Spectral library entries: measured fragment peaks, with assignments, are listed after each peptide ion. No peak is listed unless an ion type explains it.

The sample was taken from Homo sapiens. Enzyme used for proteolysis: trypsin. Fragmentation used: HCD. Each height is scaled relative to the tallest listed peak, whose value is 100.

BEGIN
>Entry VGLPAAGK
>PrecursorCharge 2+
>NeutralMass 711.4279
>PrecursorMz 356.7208
m/z 129.102 intensité 12 [a2]
m/z 130.086 intensité 2 [y1-NH3]
m/z 141.102 intensité 7 [internal-PA-CO]
m/z 143.118 intensité 3 [internal-GL-CO]
m/z 147.113 intensité 5 [y1]
m/z 157.097 intensité 20 [b2]
m/z 169.097 intensité 17 [internal-PA]
m/z 171.113 intensité 1 [internal-GL]
m/z 183.149 intensité 2 [internal-LP-CO]
m/z 186.124 intensité 4 [y2-H2O]
m/z 204.134 intensité 15 [y2]
m/z 211.144 intensité 2 [internal-LP]
m/z 222.134 intensité 19 [y5^2]
m/z 240.134 intensité 18 [internal-PAA]
m/z 257.160 intensité 2 [y3-H2O]
m/z 268.166 intensité 3 [internal-GLP]
m/z 270.181 intensité 3 [b3]
m/z 275.171 intensité 33 [y3]
m/z 297.155 intensité 10 [internal-PAAG]
m/z 339.203 intensité 3 [internal-GLPA]
m/z 346.208 intensité 19 [y4]
m/z 443.261 intensité 100 [y5]
m/z 556.346 intensité 7 [y6]
m/z 613.366 intensité 34 [y7]
END
Chance of being right: 99%